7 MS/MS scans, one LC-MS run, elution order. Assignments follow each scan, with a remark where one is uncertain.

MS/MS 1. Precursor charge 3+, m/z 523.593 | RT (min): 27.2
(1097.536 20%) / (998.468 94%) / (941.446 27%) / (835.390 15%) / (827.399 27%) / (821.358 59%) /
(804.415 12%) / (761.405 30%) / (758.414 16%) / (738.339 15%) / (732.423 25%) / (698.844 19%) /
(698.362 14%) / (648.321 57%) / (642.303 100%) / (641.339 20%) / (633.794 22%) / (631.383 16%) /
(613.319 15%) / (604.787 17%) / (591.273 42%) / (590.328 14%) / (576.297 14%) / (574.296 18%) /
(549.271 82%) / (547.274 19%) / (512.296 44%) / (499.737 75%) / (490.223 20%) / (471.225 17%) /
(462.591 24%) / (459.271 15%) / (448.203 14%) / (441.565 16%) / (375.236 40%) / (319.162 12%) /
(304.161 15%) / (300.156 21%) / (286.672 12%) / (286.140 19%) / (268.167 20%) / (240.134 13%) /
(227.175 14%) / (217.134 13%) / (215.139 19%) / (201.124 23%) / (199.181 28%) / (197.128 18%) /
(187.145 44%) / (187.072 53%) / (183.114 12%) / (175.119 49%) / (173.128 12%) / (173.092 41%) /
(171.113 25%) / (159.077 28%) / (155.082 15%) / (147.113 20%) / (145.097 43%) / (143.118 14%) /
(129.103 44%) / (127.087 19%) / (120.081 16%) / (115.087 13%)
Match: ATIGEVGNE[Carbamidomethyl]EHSLR
Confidence: weak, 40%
Other contenders: ATIGEVGNEE[Carbamidomethyl]HSLR - very weak, 35%
These differ only in where the modification sits.
Neutral mass: 1567.757 Da
Matched peaks for the first candidate: IG-CO internal (143.118) | a2 (145.097) | b2-H2O (155.082) | GE-CO internal (159.077) | IG internal (171.113) | b2 (173.092) | SL-CO internal (173.128) | y1 (175.119) | SL-H2O internal (183.114) | GE internal (187.072) | TI-CO internal (187.145) | TI-H2O internal (197.128) | SL internal (201.124) | TI internal (215.139) | b3-H2O (268.167) | GEV internal (286.140) | IGE internal (300.156) | y3 (375.236) | y7(2+) (471.225) | y8(2+) (499.737) | y4 (512.296) | y9(2+) (549.271) | y10-H2O(2+) (604.787) | y11-NH3(2+) (633.794) | y5 (641.339) | y11(2+) (642.303) | y12(2+) (698.844) | y6 (827.399) | y7 (941.446) | y8 (998.468) | y9 (1097.536)

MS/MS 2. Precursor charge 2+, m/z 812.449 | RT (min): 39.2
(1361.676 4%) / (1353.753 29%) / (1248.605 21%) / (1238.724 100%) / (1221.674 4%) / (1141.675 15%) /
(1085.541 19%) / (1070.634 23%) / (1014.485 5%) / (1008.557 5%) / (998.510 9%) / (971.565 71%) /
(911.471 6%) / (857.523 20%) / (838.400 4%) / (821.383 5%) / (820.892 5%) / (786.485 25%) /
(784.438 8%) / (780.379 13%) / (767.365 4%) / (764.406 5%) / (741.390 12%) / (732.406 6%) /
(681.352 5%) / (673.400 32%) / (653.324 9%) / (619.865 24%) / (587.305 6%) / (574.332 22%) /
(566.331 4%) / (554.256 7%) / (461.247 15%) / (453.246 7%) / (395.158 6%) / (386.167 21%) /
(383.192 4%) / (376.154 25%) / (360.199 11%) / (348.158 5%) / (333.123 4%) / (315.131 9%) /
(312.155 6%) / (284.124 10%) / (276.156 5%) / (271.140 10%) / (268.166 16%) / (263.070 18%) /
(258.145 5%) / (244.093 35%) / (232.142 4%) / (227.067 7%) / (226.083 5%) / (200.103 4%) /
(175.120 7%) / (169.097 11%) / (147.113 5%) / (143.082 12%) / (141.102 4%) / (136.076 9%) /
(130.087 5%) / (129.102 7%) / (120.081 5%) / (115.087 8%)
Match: no peptide assigned
Neutral mass: 1622.883 Da

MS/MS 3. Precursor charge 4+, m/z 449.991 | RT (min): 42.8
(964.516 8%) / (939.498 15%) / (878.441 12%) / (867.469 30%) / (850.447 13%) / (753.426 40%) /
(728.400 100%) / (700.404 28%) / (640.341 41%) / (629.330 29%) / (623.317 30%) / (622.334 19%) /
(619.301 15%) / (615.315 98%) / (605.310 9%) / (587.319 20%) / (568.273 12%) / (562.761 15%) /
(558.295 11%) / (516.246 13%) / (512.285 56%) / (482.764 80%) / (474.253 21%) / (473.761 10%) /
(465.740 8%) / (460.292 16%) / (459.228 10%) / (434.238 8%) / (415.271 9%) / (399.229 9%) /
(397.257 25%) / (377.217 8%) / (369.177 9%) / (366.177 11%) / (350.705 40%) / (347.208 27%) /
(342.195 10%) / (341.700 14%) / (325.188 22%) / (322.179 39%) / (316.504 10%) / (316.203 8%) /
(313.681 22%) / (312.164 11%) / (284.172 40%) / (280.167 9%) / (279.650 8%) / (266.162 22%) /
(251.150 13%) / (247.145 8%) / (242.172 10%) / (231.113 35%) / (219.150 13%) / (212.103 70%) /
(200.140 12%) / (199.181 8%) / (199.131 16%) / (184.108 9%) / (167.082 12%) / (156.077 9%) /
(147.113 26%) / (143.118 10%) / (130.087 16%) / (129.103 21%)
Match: VFMLD[Carbamidomethyl]GLPNLQDLHK
Confidence: very weak, 35%
Other contenders: [Carbamidomethyl]-VFMLDGLPNLQDLHK - very weak, 20%; VFM[Carbamidomethyl]LDGLPNLQDLHK - very weak, 15%
These differ only in where the modification sits.
Neutral mass: 1795.935 Da
Matched peaks for the first candidate: y1-H2O (129.103) | y1-NH3 (130.087) | y1 (147.113) | y3(2+) (199.131) | a2 (219.150) | b2 (247.145) | y2-H2O (266.162) | y2 (284.172) | y5-NH3(2+) (312.164) | y8(3+) (322.179) | LPN internal (325.188) | DLH internal (366.177) | y6(2+) (377.217) | y3 (397.257) | y7(2+) (434.238) | y8-H2O(2+) (473.761) | y8-NH3(2+) (474.253) | y8(2+) (482.764) | y4 (512.285) | PNLQD internal (568.273) | y5-H2O (622.334) | y5-NH3 (623.317) | y5 (640.341) | y6 (753.426) | y7-NH3 (850.447) | y7 (867.469) | y8 (964.516)

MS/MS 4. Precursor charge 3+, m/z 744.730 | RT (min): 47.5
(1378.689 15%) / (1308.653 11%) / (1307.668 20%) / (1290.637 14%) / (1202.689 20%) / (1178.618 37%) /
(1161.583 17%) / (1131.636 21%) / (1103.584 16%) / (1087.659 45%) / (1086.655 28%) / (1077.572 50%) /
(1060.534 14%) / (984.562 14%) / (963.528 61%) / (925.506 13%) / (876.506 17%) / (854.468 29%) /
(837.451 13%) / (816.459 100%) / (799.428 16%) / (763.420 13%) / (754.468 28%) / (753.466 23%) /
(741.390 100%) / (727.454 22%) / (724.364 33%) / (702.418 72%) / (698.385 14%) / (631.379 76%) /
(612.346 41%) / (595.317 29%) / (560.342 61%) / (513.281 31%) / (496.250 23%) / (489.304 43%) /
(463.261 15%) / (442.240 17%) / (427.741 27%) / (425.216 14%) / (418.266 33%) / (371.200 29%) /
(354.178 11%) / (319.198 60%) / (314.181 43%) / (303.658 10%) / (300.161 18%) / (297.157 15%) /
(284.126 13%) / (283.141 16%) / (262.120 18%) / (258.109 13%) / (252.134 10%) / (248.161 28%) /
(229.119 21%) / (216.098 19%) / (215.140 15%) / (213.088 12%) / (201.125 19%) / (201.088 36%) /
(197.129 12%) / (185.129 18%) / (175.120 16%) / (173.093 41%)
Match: AAK[Carbamyl]QAVEIAETNFNAAAAVATK
Confidence: moderate, 80%
Other contenders: [Carbamyl]-AAKQAVEIAETNFNAAAAVATK - very weak, 10%
These differ only in where the modification sits.
Neutral mass: 2231.168 Da
Matched peaks for the first candidate: AT internal (173.093) | IA internal (185.129) | AE internal (201.088) | y4-NH3(2+) (201.125) | TN internal (216.098) | VE internal (229.119) | y2 (248.161) | NF internal (262.120) | b3-NH3 (297.157) | b3 (314.181) | y3 (319.198) | b7(2+) (371.200) | y4 (418.266) | b4-NH3 (425.216) | b8(2+) (427.741) | b4 (442.240) | b9(2+) (463.261) | y5 (489.304) | b5-NH3 (496.250) | b5 (513.281) | y6 (560.342) | b6-NH3 (595.317) | b6 (612.346) | y7 (631.379) | y8 (702.418) | b7-NH3 (724.364) | b7 (741.390) | y9-NH3 (799.428) | y9 (816.459) | b8-NH3 (837.451) | b8 (854.468) | b9 (925.506) | y10 (963.528) | y11-NH3 (1060.534) | y11 (1077.572) | y12-NH3 (1161.583) | y12 (1178.618) | y13-NH3 (1290.637) | y13 (1307.668) | y14 (1378.689)

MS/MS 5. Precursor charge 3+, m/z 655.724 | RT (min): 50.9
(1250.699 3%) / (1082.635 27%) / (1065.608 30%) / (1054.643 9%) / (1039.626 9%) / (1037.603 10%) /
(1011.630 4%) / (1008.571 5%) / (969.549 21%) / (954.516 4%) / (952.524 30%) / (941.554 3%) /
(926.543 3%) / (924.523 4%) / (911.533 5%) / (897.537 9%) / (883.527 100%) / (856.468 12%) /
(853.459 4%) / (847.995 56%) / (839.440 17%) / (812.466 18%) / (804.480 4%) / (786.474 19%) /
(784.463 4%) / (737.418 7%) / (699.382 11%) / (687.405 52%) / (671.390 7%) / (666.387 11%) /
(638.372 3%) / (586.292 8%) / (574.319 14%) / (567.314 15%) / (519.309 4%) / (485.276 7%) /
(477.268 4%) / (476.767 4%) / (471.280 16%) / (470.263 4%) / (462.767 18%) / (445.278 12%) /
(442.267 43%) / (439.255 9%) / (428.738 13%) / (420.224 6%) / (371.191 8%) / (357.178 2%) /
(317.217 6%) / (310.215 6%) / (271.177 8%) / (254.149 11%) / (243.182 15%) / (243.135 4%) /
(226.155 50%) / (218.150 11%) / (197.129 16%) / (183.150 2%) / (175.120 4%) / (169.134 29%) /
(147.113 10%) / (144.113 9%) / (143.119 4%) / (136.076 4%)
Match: K[Carbamyl]VSNIRDLLPVLEQVAK
Confidence: weak, 50%
Other contenders: [Carbamyl]-KVSNIRDLLPVLEQVAK - weak, 40%
These differ only in where the modification sits.
Neutral mass: 1964.150 Da
Matched peaks for the first candidate: a1 (144.113) | y1 (147.113) | PV-CO internal (169.134) | PV internal (197.129) | y2 (218.150) | LE internal (243.135) | a2 (243.182) | b2-NH3 (254.149) | b2 (271.177) | LPV internal (310.215) | y3 (317.217) | EQV internal (357.178) | LEQ internal (371.191) | b7-NH3(2+) (420.224) | b7(2+) (428.738) | DLLP internal (439.255) | y8(2+) (442.267) | y4 (445.278) | VLEQ internal (470.263) | b8-NH3(2+) (476.767) | b8-NH3(2+) isotope (477.268) | b8(2+) (485.276) | PVLEQ internal (567.314) | y5 (574.319) | PVLEQV internal (666.387) | y6 (687.405) | y7 (786.474) | y14(2+) (804.480) | b7-NH3 (839.440) | y15(2+) (847.995) | b7 (856.468) | y8 (883.527) | y16(2+) (897.537) | a8 (941.554) | b8-NH3 (952.524) | b8 (969.549) | a9 (1054.643) | b9-NH3 (1065.608) | b9 (1082.635)

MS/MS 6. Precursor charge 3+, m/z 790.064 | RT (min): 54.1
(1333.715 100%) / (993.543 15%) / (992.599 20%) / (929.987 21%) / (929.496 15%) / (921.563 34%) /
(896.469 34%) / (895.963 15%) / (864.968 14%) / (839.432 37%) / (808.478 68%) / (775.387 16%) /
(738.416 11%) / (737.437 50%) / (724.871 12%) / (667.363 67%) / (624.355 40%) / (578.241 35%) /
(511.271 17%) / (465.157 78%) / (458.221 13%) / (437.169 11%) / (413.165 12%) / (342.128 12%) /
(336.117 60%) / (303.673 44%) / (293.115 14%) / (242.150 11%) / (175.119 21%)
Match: none found
Neutral mass: 2367.170 Da

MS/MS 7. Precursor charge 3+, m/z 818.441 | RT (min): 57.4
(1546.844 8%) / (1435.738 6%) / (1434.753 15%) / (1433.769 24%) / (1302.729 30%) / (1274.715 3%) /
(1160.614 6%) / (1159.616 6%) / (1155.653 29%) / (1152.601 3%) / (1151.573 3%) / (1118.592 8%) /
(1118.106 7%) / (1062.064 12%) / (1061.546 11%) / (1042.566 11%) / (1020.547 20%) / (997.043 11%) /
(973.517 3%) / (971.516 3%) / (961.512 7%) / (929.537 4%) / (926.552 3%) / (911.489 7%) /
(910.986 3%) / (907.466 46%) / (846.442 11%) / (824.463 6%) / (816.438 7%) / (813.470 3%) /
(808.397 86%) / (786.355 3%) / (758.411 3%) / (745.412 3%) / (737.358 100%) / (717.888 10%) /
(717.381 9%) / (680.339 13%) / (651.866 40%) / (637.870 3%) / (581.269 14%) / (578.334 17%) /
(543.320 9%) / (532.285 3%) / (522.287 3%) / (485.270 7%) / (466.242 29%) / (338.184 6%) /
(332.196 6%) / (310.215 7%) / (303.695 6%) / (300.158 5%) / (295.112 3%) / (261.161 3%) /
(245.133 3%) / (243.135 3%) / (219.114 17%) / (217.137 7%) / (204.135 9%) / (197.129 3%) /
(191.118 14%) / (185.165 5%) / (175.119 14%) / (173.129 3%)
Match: unknown
Neutral mass: 2452.301 Da

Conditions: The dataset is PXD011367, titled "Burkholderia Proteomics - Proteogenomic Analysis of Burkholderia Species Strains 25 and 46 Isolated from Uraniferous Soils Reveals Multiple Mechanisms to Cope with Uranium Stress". The analysed material came from Burkholderia sp. H5.7(2011). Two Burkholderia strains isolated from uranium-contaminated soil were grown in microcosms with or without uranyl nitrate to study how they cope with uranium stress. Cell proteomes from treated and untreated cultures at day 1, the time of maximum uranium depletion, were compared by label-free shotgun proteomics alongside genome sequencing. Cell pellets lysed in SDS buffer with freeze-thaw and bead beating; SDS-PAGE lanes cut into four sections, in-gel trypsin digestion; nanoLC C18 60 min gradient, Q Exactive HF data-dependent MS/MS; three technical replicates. Experimental condition: strain: SRS-46; genome: SAMN08567954; material: cells; treatment: untreated (no uranium); dose: 0 µM uranium; time: 1 day; medium: 4 M medium with 0.04% yeast extract. Enzyme used for proteolysis: trypsin.